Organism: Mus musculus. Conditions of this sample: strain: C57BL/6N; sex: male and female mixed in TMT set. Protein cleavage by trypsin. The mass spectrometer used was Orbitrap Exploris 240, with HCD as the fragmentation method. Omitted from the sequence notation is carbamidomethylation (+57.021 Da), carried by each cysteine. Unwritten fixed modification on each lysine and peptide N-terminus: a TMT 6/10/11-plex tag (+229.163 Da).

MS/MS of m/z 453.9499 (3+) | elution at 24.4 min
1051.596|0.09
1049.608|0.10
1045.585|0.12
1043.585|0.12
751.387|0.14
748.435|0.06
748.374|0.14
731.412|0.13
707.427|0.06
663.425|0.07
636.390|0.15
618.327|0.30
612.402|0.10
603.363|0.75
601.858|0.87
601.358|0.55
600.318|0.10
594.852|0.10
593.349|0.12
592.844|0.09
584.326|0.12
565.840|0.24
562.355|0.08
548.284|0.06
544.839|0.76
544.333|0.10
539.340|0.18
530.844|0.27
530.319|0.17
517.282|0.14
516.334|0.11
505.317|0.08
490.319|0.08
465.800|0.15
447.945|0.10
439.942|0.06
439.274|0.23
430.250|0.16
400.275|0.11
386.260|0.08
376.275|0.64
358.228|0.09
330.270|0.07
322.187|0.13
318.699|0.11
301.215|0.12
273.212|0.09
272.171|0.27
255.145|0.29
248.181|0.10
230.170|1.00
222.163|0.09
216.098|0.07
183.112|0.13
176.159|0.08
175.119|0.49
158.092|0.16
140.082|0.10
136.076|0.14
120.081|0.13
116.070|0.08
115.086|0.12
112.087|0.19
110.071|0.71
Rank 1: AESTIKPR (confidence 0.99)
Theoretical neutral mass: 1358.8287 Da
Precursor error: -0.6 ppm
Explained intensity: 36%
Bonds covered: 7 of 7
Measured neutral mass: 1358.828 Da
Order taken from the database: none
Peaks accounted for:
imm R-NH3	112.087
y1-NH3	158.092
y1	175.119
whole tag	230.170
y2-NH3	255.145
y2	272.171
a1	273.212
b2	430.250
precursor-H2O+++	447.945
y6++	465.800
b3	517.282
y7++	530.319
b6++	544.839
b4-H2O	600.318
y3-NH3	612.402
b4	618.327
b5	731.412